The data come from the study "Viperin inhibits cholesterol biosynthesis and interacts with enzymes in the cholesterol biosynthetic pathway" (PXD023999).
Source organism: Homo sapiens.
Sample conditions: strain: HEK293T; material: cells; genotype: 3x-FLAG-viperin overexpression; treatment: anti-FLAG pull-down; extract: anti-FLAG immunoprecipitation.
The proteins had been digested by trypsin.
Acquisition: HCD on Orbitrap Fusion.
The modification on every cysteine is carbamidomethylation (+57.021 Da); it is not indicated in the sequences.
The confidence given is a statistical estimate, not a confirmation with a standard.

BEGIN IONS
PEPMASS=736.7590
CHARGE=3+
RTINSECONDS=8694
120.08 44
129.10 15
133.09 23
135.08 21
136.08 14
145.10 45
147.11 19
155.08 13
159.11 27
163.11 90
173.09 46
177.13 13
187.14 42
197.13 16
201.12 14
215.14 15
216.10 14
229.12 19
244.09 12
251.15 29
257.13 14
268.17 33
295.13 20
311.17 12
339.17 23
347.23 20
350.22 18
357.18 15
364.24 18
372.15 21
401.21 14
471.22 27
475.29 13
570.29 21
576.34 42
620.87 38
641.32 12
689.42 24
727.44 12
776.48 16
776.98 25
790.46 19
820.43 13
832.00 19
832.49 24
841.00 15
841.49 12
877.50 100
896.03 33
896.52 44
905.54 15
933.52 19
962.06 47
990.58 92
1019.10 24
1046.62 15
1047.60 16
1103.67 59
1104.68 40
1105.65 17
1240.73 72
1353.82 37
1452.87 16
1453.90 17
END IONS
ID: ATLDQQVVIHLISTLTQSLK 0.99
Modifications: none; Precursor error: +1.2 ppm; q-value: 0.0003; Taxon: Homo sapiens; Neutral mass: 2207.255 Da; Peptide ends: one end was not made by the enzyme; Stretches of unproven order: A1-T2, S18-L19
Identified fragments: 129.10 is y1-H2O+, 145.10 is a2+, 147.11 is y1+, 155.08 is b2-H2O+, 173.09 is b2+, 187.14 is int(TL-CO), 197.13 is int(TL-H2O), 201.12 is int(IS), 215.14 is int(TL), 216.10 is int(QS), 229.12 is int(LD), 244.09 is int(DQ), 251.15 is int(IH), 257.13 is int(QQ), 268.17 is b3-H2O+, 347.23 is y3+, 350.22 is int(VIH), 357.18 is int(LDQ), 364.24 is int(IHL), 372.15 is int(DQQ), 401.21 is b4+, 471.22 is int(DQQV), 475.29 is y4+, 576.34 is y5+, 620.87 is y11++, 689.42 is y6+, 776.48 is y14++, 776.98 is y14++ M+1, 790.46 is y7+, 832.00 is y15-NH3++, 877.50 is y8+, 896.03 is y16-NH3++, 962.06 is y17++, 990.58 is y9+, 1103.67 is y10+, 1240.73 is y11+, 1353.82 is y12+, 1452.87 is y13+